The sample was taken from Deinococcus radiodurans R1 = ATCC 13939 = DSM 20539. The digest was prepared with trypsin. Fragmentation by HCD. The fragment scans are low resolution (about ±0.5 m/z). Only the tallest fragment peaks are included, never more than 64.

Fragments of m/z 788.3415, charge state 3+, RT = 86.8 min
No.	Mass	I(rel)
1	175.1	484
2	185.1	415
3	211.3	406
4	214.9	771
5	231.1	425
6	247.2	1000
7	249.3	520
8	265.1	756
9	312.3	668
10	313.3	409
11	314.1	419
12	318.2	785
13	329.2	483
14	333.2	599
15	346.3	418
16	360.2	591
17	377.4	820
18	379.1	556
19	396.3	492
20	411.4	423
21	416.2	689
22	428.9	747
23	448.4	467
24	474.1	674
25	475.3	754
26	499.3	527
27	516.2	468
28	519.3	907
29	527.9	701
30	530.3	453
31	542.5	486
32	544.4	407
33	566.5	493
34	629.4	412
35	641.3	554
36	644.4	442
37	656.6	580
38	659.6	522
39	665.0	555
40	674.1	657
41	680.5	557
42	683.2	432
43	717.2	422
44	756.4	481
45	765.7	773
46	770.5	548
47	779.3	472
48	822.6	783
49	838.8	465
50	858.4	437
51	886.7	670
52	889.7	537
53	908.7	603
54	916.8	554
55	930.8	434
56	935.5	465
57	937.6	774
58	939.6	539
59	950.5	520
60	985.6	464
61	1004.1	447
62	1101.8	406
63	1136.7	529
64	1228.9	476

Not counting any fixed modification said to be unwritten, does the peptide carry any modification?
Yes, the peptide carries oxidation on M13.

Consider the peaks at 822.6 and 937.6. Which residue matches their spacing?
A gap of 115.0 fits aspartate (D), residue mass 115.0.

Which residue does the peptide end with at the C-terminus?
Arginine, i.e. R.

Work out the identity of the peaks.
175.1: y1 +R, 377.4: y3 +AM, 448.4: y4 +A, 519.3: y5 +A, 822.6: y8 +GDM, 937.6: y9 +D, 886.7: y17++

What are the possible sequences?
YTLVDPQGNFGSM[Oxidation]DGDMAAAMR (probable, 85%); else YTLVDPQGNFGSMDGDM[Oxidation]AAAMR (unlikely, 10%)
Positional isomers that this scan does not fully resolve.

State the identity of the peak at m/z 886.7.
Peak m/z 886.7 -> y17++: the last 17 residues (PQGNFGSMDGDMAAAMR), charge 2+.

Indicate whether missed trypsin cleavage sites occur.
No site was missed.

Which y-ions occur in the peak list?
y1, y3, y4, y5, y8, y9 and y17.